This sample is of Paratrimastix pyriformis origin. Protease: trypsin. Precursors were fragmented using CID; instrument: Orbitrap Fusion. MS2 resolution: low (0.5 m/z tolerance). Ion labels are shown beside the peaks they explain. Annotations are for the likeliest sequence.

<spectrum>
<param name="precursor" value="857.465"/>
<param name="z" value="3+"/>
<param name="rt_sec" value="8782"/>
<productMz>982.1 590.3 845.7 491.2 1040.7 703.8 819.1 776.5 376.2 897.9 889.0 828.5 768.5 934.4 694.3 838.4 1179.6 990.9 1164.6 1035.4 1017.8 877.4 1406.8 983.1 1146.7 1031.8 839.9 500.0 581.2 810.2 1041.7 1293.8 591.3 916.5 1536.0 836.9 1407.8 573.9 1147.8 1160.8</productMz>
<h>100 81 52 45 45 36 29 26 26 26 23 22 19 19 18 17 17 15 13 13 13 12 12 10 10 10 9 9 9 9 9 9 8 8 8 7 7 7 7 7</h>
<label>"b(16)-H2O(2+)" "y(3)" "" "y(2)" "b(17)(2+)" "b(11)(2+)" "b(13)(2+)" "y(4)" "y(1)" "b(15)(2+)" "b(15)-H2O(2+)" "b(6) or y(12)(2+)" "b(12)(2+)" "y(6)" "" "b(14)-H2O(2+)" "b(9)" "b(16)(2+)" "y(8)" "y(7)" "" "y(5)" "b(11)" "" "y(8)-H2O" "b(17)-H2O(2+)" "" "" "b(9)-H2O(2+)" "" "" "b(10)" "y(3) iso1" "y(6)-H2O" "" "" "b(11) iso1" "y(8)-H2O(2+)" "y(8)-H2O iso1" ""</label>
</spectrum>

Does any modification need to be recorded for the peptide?
Yes, it is modified: a TMT 6/10/11-plex tag on the N-terminus and a TMT 6/10/11-plex tag on K19.

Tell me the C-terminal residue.
K (lysine).

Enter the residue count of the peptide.
Residues: 19.

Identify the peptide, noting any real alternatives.
1) [TMT6plex]-GLLSDISTYNIETGTWVDK[TMT6plex], probability 0.99

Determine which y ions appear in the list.
y1, y2, y3, y4, y5, y6, y7 and y8.